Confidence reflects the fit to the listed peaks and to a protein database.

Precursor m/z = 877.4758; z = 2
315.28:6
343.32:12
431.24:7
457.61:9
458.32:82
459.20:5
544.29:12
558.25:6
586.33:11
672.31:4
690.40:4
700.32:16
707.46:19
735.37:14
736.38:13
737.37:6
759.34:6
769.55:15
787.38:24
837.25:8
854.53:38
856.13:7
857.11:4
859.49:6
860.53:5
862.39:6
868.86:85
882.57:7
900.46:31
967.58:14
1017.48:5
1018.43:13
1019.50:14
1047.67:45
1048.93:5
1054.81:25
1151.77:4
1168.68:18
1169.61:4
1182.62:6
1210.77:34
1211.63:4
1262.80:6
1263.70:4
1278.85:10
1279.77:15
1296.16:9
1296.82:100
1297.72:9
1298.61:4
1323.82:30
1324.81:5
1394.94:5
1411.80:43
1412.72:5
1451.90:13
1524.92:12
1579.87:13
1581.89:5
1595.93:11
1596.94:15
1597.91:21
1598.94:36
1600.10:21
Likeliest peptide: [TMT6plex]-LDQNSIFYLQQR
Est. probability: 99%
Could also be: none
Chemical formula: C76[13C]4H125N20[15N]O23 | Error: +0.5 ppm | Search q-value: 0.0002 | Species: Paratrimastix pyriformis | Order taken from the database: none
Marked peaks: 431.24: y3, 544.29: y4, 707.46: y5, 854.53: y6, 967.58: y7, 1054.81: y8, 1168.68: y9, 1296.82: y10, 1411.80: y11, 343.32: b1, 458.32: b2, 586.33: b3, 700.32: b4, 787.38: b5, 900.46: b6, 1047.67: b7, 1210.77: b8, 1323.82: b9, 1451.90: b10, 1579.87: b11, 690.40: y5-NH3, 1151.77: y9-NH3, 1279.77: y10-NH3, 769.55: b5-H2O, 882.57: b6-H2O, 315.28: a1, 672.31: a4, 1182.62: a8, 868.86: p-H2O^2, 459.20: b2 13C, 1169.61: y9 13C, 1211.63: b8 13C, 1297.72: y10 13C, 1324.81: b9 13C, 1412.72: y11 13C

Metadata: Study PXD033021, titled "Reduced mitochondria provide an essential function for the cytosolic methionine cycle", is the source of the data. Sample from Paratrimastix pyriformis. Conditions of this sample: material: cells; tmt channels: differential centrifugation subcellular fractions (LOPIT). Proteolysis was carried out with trypsin. Spectra were recorded on Orbitrap Fusion using CID fragmentation. Fragments were measured at unit resolution, so match them within 0.5 m/z.